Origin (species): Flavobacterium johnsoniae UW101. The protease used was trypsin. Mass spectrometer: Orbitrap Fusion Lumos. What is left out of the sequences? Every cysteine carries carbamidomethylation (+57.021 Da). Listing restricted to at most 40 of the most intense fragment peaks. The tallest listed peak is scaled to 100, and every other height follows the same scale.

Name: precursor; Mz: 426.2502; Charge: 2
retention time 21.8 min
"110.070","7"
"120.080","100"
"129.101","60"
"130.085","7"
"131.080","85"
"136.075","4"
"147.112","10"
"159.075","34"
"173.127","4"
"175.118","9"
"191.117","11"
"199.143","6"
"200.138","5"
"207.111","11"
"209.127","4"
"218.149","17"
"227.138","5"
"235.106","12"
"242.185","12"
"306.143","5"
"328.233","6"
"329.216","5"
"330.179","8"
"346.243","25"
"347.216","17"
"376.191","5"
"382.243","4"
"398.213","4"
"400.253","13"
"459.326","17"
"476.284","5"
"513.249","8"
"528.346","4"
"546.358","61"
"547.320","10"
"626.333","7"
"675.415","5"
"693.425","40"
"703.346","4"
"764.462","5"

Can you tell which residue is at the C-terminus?
K, lysine.

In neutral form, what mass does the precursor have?
850.486 Da, calculated as (m/z − 1.00728) × 2.

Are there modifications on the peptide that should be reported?
No, none to report.

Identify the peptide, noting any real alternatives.
SAFSIKAK
Est. probability: 0.99
Close rivals: n/a

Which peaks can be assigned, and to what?
120.080 [imm(F)], 131.080 [a2], 546.358 [y5], 129.101 [y1-18], 693.425 [y6], 159.075 [b2], 346.243 [y3], 218.149 [y2], 459.326 [y4], 347.216 [y6(2+)], 400.253 [internal SIKA], 242.185 [internal IK], 235.106 [internal FS], 207.111 [internal FS-28], 147.112 [y1], 130.085 [y1-17], 328.233 [y3-18], 764.462 [y7], 306.143 [b3], 675.415 [y6-18], 200.138 [y2-18], 476.284 [internal FSIK], 329.216 [y3-17], 528.346 [y5-18]

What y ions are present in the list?
y1, y2, y3, y4, y5, y6 and y7.

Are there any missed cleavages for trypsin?
Yes, 1: after K6.

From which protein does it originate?
Large ribosomal subunit protein uL4 (rplD, A5FMY0), residues 112 to 119.

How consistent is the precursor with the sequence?
Theoretical m/z 426.2529; mass error -6.3 ppm.